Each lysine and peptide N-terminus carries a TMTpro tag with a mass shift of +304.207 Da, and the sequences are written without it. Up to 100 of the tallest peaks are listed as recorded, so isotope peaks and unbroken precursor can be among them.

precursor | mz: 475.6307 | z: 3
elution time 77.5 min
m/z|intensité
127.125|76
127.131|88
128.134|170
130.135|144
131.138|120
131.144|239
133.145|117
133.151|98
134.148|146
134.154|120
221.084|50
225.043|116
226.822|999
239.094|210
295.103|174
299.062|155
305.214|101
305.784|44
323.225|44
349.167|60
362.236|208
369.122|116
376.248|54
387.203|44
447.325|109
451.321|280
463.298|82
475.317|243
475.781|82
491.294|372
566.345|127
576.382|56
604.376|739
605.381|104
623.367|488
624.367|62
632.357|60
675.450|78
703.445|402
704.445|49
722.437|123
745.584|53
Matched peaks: 451.321 y1 +K, 566.345 y2 +D, 623.367 y3 +G, 722.437 y4 +V, 491.294 b1 +W, 604.376 b2 +L, 703.445 b3 +V, 463.298 a1, 576.382 a2, 675.450 a3, 305.214 tag ion, 127.125 reporter, 127.131 reporter, 128.134 reporter, 130.135 reporter, 131.138 reporter, 131.144 reporter, 133.145 reporter, 133.151 reporter, 134.148 reporter, 134.154 reporter, 605.381 b2 isotope, 624.367 y3 isotope, 704.445 b3 isotope
Possible peptides:
* WLVVGDK (almost certain, 99%)
Modifications: only the fixed ones | Chemical formula: C55[13C]14H111N11[15N]4O16 | Mass error: +1.3 ppm | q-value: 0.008 | Order taken from the database: none

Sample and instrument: The sample was digested using trypsin. MS used: Orbitrap Fusion Lumos.